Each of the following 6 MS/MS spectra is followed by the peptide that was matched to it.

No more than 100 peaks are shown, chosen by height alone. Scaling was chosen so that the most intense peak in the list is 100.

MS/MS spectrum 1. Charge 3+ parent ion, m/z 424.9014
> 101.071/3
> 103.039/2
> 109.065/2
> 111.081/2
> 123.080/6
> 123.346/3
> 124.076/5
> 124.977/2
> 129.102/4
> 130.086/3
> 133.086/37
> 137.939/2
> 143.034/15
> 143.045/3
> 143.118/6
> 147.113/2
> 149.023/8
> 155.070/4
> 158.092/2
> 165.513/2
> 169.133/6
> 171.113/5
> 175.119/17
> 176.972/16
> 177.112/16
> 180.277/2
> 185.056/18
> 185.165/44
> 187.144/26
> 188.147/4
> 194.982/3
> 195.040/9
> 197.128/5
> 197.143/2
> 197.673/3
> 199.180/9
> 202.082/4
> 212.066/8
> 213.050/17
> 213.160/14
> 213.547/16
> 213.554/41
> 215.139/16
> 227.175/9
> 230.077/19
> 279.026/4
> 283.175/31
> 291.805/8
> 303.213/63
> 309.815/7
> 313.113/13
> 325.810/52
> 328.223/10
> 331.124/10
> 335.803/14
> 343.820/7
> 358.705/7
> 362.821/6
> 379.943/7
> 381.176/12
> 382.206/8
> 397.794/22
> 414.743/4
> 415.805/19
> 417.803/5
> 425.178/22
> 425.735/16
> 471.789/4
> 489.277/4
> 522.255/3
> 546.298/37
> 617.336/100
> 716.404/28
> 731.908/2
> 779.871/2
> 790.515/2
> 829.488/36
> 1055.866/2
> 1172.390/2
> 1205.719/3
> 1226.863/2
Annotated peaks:
y1 +R: 175.119
y2 +K: 303.213
y4 +AD: 489.277
y5 +G: 546.298
y6 +A: 617.336
y7 +V: 716.404
y7^2: 358.705
y8 +L: 829.488
y9^2 +I: 471.789
b2 +DN: 230.077
b3 +T: 331.124
y1-NH3: 158.092
b2-H2O: 212.066
b2-NH3: 213.050
b3-H2O: 313.113
a2: 202.082
int TIL: 328.223
Assignment: DNTILVAGADKR (prob. 99%)
Modified residues: none; Monoisotopic mass: 1271.6834 Da; Precursor mass error: -0.8 ppm; Bond coverage: 9 of 11

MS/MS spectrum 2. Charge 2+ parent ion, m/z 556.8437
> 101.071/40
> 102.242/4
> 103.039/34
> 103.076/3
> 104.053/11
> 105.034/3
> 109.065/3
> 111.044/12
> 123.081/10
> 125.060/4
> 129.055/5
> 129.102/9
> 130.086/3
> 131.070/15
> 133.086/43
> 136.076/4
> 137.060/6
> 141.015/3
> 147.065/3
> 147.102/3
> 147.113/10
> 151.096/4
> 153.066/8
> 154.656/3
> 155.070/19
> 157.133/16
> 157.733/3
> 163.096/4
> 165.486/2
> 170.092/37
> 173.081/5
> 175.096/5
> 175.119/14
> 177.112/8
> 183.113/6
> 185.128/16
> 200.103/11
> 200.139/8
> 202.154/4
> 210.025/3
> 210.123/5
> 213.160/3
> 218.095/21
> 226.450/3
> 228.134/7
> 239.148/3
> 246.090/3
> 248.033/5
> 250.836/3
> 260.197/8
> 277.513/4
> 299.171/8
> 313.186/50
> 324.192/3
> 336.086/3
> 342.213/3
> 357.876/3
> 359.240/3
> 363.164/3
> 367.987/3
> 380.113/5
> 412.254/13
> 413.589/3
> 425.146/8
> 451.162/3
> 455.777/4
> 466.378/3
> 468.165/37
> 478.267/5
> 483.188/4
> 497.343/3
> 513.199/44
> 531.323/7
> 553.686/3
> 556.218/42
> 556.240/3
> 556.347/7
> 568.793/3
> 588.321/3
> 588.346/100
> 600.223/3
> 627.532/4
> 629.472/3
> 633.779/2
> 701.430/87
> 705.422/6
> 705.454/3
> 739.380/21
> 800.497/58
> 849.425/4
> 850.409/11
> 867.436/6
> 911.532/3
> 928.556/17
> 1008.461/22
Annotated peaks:
y1 +R: 175.119
y3 +AL: 359.240
y5 +TA: 531.323
y6 +G: 588.346
y7 +L: 701.430
y8 +V: 800.497
y9 +Q: 928.556
b2 +LA: 185.128
b3 +Q: 313.186
b4 +V: 412.254
y3-NH3: 342.213
y9-NH3: 911.532
y9-H2O^2: 455.777
a2: 157.133
int AQV: 299.171
immonium Q: 101.071
Assignment: LAQVLGTAALR (prob. 99%)
Modified residues: none; Monoisotopic mass: 1111.6713 Da; Precursor mass error: +1.4 ppm; Bond coverage: 7 of 10

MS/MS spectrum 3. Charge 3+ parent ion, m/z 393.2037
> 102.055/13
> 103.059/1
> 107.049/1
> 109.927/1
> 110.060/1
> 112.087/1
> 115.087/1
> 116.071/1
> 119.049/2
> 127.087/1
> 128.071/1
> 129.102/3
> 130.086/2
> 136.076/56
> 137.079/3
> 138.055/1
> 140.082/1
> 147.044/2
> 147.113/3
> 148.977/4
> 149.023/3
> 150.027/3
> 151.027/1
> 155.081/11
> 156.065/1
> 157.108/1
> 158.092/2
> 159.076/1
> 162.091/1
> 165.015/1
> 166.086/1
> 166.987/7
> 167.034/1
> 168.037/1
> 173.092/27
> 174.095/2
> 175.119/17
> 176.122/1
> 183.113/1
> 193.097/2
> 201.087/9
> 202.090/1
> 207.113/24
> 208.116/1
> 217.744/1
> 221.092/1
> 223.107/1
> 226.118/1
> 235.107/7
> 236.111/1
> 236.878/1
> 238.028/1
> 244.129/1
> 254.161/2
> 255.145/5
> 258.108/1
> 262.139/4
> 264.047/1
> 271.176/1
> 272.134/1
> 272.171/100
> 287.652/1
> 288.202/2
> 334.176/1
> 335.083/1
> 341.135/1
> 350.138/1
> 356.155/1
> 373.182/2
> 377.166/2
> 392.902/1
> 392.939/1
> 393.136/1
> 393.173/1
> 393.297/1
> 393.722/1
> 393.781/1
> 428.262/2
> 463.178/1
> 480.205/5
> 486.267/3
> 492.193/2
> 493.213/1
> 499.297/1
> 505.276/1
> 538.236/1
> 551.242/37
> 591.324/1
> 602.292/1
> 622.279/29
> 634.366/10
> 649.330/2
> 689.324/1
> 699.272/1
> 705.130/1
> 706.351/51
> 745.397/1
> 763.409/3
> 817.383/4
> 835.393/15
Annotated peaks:
y1 +R: 175.119
y2 +P: 272.171
b2 +AE: 201.087
b3 +G: 258.108
y1-H2O: 157.108
y1-NH3: 158.092
y2-H2O: 254.161
y2-NH3: 255.145
a2: 173.092
int GY-CO: 193.097
int GY: 221.092
int RD: 272.134
int GYL: 334.176
int TRD: 373.182
int LTRD: 486.267
immonium E: 102.055
immonium R-NH3: 112.087
immonium Y: 136.076
immonium E 13C: 103.059
immonium Y 13C: 137.079
a2 13C: 174.095
y1 13C: 176.122
b2 13C: 202.090
Assignment: AEGYLTRDPR (prob. 90%)
Modified residues: none; Monoisotopic mass: 1176.5887 Da; Precursor mass error: +0.5 ppm; Bond coverage: 4 of 9

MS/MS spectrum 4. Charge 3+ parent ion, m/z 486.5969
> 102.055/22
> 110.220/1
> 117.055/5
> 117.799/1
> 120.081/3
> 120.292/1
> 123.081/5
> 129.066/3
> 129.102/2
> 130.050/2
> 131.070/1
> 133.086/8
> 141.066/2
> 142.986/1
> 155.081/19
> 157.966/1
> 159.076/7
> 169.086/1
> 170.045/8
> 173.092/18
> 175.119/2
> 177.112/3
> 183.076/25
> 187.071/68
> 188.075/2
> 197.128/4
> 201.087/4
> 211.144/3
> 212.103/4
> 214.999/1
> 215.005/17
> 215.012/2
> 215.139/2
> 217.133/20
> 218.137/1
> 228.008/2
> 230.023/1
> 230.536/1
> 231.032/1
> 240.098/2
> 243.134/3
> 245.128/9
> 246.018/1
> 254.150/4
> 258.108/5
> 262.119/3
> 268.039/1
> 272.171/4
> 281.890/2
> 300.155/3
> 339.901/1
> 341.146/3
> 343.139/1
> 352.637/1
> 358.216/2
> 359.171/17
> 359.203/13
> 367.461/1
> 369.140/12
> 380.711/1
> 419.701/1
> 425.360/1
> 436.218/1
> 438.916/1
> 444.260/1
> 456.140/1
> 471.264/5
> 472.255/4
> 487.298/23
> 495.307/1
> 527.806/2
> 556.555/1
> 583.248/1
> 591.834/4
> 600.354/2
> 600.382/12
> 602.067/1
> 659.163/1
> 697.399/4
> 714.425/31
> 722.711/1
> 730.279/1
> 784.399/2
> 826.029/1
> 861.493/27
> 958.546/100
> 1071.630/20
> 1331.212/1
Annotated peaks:
y1 +R: 175.119
y2 +P: 272.171
y3 +S: 359.203
y5 +IK: 600.382
y6 +N: 714.425
y7 +F: 861.493
y8 +P: 958.546
y9 +L: 1071.630
b2 +EA: 201.087
b3 +G: 258.108
y6-NH3: 697.399
y8-NH3^2: 471.264
y9-NH3^2: 527.806
y10-H2O^2: 591.834
b2-H2O: 183.076
b3-H2O: 240.098
b4-H2O: 369.140
a1: 102.055
a2: 173.092
int AG: 129.066
int GE-CO: 159.076
int GE: 187.071
int LP: 211.144
int EL-CO: 215.139
int PF-CO: 217.133
int EL: 243.134
int PF: 245.128
int FN: 262.119
int GEL: 300.155
int PFN: 359.171
int LPFN: 472.255
int PFNIK: 600.354
immonium F: 120.081
int GE 13C: 188.075
int PF-CO 13C: 218.137
Assignment: EAGELPFNIKSPR (prob. 99%)
Modified residues: none; Monoisotopic mass: 1456.7674 Da; Precursor mass error: +1.0 ppm; Bond coverage: 10 of 12

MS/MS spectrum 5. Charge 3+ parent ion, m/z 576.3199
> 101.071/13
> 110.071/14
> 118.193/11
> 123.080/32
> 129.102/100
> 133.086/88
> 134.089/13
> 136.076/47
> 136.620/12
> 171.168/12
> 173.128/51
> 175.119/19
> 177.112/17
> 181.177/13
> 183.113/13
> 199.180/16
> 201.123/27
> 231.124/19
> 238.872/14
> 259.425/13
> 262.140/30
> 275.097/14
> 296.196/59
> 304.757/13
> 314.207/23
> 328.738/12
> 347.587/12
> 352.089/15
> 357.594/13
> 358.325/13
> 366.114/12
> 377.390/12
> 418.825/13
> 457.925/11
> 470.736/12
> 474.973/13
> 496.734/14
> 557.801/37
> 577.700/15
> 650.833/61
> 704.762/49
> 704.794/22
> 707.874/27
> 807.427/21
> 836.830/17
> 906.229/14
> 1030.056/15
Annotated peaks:
y1 +R: 175.119
y10^2: 557.801
y12^2 +AD: 650.833
y15^2 +SLI: 807.427
b2 +LS: 201.123
b3 +L: 314.207
b2-H2O: 183.113
b3-H2O: 296.196
a2: 173.128
immonium Q: 101.071
Assignment: LSLIADGDRLGEALQR (prob. 90%)
Modified residues: none; Monoisotopic mass: 1725.9373 Da; Precursor mass error: +0.3 ppm; Bond coverage: 6 of 15

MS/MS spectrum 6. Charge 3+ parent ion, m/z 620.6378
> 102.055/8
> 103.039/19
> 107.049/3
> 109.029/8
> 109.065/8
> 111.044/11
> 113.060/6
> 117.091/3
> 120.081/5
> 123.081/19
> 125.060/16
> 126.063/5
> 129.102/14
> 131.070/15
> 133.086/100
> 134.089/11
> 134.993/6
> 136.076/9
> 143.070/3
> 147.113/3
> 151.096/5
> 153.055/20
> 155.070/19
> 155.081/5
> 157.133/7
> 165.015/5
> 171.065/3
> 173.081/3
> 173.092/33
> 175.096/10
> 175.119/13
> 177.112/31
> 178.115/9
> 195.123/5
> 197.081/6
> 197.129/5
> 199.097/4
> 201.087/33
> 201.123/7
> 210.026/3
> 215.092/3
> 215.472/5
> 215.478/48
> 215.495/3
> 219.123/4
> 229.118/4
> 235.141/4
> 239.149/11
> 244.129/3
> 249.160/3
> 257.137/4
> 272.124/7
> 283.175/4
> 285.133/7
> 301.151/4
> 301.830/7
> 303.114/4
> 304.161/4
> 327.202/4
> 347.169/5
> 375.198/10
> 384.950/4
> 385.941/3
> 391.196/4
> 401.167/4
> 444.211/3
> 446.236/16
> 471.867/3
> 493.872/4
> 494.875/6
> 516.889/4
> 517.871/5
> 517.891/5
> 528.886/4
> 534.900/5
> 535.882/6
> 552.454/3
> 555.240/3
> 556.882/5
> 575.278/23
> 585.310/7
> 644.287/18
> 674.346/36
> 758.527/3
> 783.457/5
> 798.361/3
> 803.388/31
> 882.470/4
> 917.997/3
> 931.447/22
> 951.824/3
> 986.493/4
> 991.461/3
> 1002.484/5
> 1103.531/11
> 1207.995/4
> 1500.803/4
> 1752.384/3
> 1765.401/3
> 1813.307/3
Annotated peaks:
y1 +R: 175.119
y2 +E: 304.161
y3 +A: 375.198
y4 +A: 446.236
y5 +E: 575.278
y6 +V: 674.346
y7 +E: 803.388
y8 +Q: 931.447
y9 +A: 1002.484
y10 +T: 1103.531
b2 +AE: 201.087
b3 +A: 272.124
b4 +E: 401.167
b7 +SGV: 644.287
a2: 173.092
a3: 244.129
int TAQ: 301.151
immonium E: 102.055
Assignment: AEAESGVITAQEVEAAER (prob. 99%)
Modified residues: none; Monoisotopic mass: 1858.8908 Da; Precursor mass error: +0.4 ppm; Bond coverage: 14 of 17

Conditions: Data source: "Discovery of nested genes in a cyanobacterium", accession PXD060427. Source organism: Synechocystis sp. PCC 6803. Protease: trypsin. The experiment used Q Exactive HF as its mass spectrometer. The software merged each recognised isotope cluster into one peak at charge 1.